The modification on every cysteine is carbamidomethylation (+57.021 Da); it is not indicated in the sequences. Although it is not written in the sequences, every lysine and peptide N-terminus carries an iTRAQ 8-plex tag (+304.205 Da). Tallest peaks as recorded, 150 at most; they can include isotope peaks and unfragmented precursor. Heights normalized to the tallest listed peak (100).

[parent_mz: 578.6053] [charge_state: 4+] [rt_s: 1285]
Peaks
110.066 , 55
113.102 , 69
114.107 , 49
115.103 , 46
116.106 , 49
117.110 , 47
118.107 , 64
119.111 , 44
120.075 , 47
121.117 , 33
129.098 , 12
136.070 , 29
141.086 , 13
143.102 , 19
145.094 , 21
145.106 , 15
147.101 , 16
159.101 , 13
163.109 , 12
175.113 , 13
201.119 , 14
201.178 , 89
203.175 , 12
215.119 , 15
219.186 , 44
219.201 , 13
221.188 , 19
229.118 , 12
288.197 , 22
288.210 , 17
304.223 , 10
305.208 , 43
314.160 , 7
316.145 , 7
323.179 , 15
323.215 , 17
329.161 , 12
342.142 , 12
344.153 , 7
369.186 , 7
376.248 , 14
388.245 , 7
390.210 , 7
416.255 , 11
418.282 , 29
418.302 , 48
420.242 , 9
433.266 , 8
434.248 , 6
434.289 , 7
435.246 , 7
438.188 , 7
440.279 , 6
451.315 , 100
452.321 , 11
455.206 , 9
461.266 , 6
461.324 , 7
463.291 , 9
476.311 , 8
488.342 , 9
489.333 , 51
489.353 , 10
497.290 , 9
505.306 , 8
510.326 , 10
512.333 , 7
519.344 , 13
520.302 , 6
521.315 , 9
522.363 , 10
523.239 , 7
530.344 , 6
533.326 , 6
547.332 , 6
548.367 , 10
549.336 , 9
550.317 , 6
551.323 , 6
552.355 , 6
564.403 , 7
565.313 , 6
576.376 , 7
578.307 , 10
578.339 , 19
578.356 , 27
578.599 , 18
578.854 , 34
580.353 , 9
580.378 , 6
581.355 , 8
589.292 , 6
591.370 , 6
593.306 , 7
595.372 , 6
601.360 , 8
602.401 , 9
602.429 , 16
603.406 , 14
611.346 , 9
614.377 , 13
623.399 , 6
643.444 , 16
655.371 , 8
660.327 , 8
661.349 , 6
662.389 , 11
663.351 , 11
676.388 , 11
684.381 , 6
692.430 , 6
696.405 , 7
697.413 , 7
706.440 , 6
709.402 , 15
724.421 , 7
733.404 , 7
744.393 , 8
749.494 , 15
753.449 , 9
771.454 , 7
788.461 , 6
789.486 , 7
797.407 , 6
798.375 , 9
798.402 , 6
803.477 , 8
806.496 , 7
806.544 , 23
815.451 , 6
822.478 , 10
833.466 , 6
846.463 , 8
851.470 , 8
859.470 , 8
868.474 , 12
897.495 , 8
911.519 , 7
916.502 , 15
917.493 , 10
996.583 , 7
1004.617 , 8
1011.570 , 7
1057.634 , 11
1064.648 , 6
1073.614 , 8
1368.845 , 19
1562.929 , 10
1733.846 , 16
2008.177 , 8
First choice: LAIFGHNKLEEK
Posterior probability: 99%
Runners-up: nothing close
Modified residues: only the fixed ones
Calculated mass: 2310.3828 Da
Matched intensity: 35%
Backbone bonds with an ion: 10 of 11
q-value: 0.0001
Neutral mass: 2310.392 Da
Order not shown by the fragments: N7-K8
Peak annotations:
- 113.102: reporter ion
- 114.107: reporter ion
- 115.103: reporter ion
- 116.106: reporter ion
- 117.110: reporter ion
- 118.107: reporter ion
- 119.111: reporter ion
- 121.117: reporter ion
- 418.302: b1
- 434.289: y1-NH3
- 451.315: y1
- 452.321: y1 isotope
- 463.291: b6-H2O++
- 489.333: b2
- 520.302: b7-H2O++
- 578.599: precursor++++
- 578.854: precursor++++ isotope
- 580.353: y2
- 602.429: b3
- 709.402: y3
- 749.494: b4
- 753.449: y7++
- 806.496: b5
- 822.478: y4
- 1368.845: y6
- 1562.929: y8

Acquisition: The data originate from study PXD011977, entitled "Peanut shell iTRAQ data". The sample analysed here came from Arachis hypogaea. Experimental condition: run type: fraction series; material: shell; extract: high-pH reversed-phase peptide fraction; itraq channels: mixed treatment conditions. For digestion, trypsin was used. The instrument in this experiment was TripleTOF 5600.